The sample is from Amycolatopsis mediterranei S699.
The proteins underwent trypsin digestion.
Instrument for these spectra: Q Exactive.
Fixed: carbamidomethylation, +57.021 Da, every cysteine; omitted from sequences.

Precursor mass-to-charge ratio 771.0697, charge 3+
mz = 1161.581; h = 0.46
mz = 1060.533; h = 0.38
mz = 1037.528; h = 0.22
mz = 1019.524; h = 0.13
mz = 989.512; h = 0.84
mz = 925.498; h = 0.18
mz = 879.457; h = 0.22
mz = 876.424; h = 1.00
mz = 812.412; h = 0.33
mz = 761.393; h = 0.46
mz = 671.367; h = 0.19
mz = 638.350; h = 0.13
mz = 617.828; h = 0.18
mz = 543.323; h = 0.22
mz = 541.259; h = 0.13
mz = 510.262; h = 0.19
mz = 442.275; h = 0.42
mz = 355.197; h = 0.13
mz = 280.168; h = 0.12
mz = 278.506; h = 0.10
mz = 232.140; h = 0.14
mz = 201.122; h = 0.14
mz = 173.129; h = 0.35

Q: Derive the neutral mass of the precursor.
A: It is 2310.187 Da, since (m/z − 1.00728) × 3 gives that value.

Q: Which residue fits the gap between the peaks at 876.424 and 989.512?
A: That is a gap of 113.088, so it matches leucine or isoleucine (L/I) (residue mass 113.084).

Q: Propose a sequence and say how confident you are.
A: QPVSEPLQTGITAIDAM(+15.99)TPIGR
Certainty: firm

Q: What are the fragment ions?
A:
232.140  y2
442.275  y4
543.323  y5
761.393  y7
876.424  y8
989.512  y9
1060.533  y10
1161.581  y11
541.259  b5
879.457  b8
1037.528  b10
1019.524  b10-H2O

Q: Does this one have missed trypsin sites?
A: None.

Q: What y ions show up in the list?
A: y2, y4, y5, y7, y8, y9, y10 and y11.